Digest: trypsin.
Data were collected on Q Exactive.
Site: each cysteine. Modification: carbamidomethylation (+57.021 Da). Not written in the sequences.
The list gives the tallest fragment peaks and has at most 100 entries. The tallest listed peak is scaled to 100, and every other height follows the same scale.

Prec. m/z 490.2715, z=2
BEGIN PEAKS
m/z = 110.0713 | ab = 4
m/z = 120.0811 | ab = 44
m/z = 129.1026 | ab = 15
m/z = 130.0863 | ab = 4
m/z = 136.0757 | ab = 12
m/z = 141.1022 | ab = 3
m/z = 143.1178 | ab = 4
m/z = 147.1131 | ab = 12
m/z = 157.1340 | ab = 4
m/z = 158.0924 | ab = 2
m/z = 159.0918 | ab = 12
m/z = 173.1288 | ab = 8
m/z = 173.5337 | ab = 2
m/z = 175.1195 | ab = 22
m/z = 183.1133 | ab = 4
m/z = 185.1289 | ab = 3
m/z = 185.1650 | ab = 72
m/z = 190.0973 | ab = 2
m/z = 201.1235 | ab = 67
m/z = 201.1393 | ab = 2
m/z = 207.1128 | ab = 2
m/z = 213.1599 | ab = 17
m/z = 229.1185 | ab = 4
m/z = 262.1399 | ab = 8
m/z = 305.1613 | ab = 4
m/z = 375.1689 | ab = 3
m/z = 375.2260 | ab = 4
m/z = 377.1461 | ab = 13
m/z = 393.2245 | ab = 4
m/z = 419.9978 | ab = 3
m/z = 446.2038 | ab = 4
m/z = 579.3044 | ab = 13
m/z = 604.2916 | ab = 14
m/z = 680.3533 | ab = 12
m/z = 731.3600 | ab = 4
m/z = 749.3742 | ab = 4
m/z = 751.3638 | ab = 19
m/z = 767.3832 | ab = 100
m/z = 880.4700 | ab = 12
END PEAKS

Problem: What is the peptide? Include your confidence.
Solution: VISTWAFR, 0.99

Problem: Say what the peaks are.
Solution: y1 (175.12); y3 (393.22); y4 (579.30); y5 (680.35); y6 (767.38); y7 (880.47); b2 (213.16); y1-NH3 (158.09); y2-NH3 (305.16); y6-H2O (749.37); a2 (185.17); int(IS-CO) (173.13); int(IS-H2O) (183.11); int(IS) (201.12); int(STW) (375.17); int(STWA) (446.20); F immonium (120.08); W immonium (159.09)

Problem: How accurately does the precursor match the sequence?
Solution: The calculated m/z equals 490.2716; accordingly, the error equals -0.3 ppm.

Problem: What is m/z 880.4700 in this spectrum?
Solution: The peak at m/z 880.4700 is the ion y7, which here means the last 7 residues (ISTWAFR), charge 1+.

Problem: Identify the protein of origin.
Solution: Pyruvate kinase (A0A3Q7JI81), residues 211 to 218.